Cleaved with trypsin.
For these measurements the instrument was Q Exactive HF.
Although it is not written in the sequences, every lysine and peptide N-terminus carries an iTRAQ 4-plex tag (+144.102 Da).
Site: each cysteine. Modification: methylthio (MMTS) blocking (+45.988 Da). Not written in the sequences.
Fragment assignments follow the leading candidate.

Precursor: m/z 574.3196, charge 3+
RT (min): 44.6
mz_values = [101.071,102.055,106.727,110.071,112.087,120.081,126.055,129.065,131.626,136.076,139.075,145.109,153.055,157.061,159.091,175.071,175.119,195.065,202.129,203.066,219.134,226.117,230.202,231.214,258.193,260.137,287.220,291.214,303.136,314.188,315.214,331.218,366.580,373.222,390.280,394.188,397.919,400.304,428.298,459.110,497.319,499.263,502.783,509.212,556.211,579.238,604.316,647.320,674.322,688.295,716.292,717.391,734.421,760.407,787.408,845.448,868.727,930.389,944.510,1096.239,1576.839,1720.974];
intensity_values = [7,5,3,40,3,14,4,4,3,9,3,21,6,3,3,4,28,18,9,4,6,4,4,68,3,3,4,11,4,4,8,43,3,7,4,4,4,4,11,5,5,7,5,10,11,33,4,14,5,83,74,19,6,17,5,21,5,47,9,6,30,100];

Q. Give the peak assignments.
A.
* 175.119 = y(1) +R
* 331.218 = y(2) +R
* 502.783 = y(8)^2+
* 647.320 = y(11)^2+ +SSD
* 760.407 = y(13)^2+ +LL
* 202.129 = b(1) +G
* 315.214 = b(2) +L
* 428.298 = b(3) +L
* 717.391 = b(6) +SSD
* 845.448 = b(7) +Q
* 944.510 = b(8) +V
* 314.188 = y(2)-NH3
* 499.263 = y(4)-H2O
* 497.319 = b(4)-H2O
* 287.220 = a(2)
* 400.304 = a(3)
* 101.071 = imm(Q)
* 112.087 = imm(R-NH3)
* 120.081 = imm(F)
* 145.109 = cleaved tag

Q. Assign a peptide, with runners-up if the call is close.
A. GLLSSDQVLFADRR
Confidence: confident, 99%
Other contenders: -